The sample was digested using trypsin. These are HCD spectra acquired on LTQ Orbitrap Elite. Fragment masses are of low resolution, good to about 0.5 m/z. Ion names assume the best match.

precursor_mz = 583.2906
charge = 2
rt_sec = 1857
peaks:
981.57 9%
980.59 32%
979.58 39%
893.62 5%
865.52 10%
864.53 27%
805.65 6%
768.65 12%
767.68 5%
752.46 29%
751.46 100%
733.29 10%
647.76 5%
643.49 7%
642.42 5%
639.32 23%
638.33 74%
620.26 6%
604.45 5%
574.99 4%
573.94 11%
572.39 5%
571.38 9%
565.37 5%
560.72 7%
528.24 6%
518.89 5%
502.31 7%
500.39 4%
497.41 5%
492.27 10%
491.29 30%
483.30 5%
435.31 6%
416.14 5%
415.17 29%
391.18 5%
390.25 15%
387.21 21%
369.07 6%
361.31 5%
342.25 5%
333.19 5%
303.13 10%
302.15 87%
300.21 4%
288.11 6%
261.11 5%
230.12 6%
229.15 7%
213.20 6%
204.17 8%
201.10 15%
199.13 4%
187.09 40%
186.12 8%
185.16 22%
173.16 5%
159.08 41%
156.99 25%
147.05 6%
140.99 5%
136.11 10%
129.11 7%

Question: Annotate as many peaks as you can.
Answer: [(129.11, "y1-H2O"), (147.05, "y1"), (159.08, "a2"), (187.09, "b2"), (204.17, "y2"), (302.15, "b3"), (333.19, "y3"), (387.21, "a4"), (390.25, "y4"), (391.18, "y4 iso1"), (415.17, "b4"), (416.14, "b4 iso1"), (491.29, "y5"), (492.27, "y5 iso1"), (528.24, "b5"), (620.26, "y6-H2O"), (638.33, "y6"), (639.32, "y6 iso1"), (751.46, "y7"), (752.46, "y7 iso1"), (864.53, "y8"), (865.52, "y8 iso1"), (979.58, "y9")]

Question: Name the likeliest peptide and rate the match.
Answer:
#1 DADIIFTGEGK (confidence 0.99)